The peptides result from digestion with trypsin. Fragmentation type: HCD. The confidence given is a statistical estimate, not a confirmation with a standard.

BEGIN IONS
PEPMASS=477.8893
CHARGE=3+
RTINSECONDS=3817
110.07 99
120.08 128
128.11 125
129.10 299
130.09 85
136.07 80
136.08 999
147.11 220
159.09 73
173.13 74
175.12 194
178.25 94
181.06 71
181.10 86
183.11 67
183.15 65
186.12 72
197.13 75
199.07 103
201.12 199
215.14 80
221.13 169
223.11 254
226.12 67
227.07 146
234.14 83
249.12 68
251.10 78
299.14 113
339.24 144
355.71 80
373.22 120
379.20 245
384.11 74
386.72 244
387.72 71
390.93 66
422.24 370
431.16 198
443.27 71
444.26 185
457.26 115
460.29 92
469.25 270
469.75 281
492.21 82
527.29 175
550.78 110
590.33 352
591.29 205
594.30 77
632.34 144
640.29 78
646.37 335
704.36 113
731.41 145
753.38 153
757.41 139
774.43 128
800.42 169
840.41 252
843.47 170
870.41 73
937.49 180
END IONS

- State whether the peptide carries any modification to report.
  No, nothing to report.

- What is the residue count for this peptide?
  11 residues long.

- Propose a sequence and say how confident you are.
  * EDSYYQWQGKK (very strong)

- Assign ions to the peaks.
  136.08 -> immonium Y; 646.37 -> y5; 129.10 -> y1-H2O; 469.75 -> y7²⁺+i; 469.25 -> y7²⁺; 379.20 -> y6-NH3²⁺; 147.11 -> y1; 937.49 -> y7; 227.07 -> b2-H2O; 774.43 -> y6; 550.78 -> y8²⁺; 460.29 -> y4; 130.09 -> y1-NH3; 594.30 -> y9²⁺; 159.09 -> immonium W; 387.72 -> y6²⁺; 443.27 -> y4-NH3

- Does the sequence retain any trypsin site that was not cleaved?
  Yes: after K10 (1 in all).